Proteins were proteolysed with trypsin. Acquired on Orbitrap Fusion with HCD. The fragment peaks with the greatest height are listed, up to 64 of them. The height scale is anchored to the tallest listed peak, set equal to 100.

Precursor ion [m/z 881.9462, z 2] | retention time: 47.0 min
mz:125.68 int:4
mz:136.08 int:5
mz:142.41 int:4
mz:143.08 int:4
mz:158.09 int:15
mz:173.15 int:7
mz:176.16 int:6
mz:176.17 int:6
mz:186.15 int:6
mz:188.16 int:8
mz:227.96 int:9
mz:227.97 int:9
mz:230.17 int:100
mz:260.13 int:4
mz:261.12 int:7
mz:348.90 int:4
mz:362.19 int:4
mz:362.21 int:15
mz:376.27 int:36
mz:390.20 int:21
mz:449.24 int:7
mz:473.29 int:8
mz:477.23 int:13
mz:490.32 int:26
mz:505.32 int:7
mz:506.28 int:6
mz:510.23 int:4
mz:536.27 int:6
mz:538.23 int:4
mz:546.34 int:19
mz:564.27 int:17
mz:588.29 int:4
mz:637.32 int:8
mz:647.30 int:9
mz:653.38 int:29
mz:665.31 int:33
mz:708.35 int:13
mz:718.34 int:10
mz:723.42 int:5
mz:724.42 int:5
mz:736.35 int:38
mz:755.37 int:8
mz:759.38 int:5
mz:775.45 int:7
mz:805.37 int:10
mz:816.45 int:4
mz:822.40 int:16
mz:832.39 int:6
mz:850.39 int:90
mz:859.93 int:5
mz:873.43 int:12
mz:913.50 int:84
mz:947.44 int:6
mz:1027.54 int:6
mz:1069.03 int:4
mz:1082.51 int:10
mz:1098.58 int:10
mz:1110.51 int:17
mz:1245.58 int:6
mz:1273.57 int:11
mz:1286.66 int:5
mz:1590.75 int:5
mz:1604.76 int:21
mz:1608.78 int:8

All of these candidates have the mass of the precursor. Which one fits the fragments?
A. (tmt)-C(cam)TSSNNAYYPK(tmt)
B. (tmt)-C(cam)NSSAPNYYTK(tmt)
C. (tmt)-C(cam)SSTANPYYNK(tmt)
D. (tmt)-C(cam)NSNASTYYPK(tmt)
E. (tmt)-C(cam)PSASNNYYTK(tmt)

Best fit: C

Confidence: 99%
Marked peaks:
376.27  y(1)+ +K(tmt)
490.32  y(2)+ +N
653.38  y(3)+ +Y
816.45  y(4)+ +Y
913.50  y(5)+ +P
1027.54  y(6)+ +N
1098.58  y(7)+ +A
1286.66  y(9)+ +ST
390.20  b(1)+ +(tmt)-C(cam)
477.23  b(2)+ +S
564.27  b(3)+ +S
665.31  b(4)+ +T
736.35  b(5)+ +A
850.39  b(6)+ +N
947.44  b(7)+ +P
1110.51  b(8)+ +Y
1273.57  b(9)+ +Y
473.29  y(2)-NH3+
647.30  b(4)-H2O+
718.34  b(5)-H2O+
832.39  b(6)-H2O+
362.21  a(1)+
449.24  a(2)+
536.27  a(3)+
637.32  a(4)+
708.35  a(5)+
822.40  a(6)+
1082.51  a(8)+
1245.58  a(9)+
873.43  precursor-NH3++
261.12  int(PY)
538.23  int(NPYY)
136.08  imm. Y
230.17  whole tag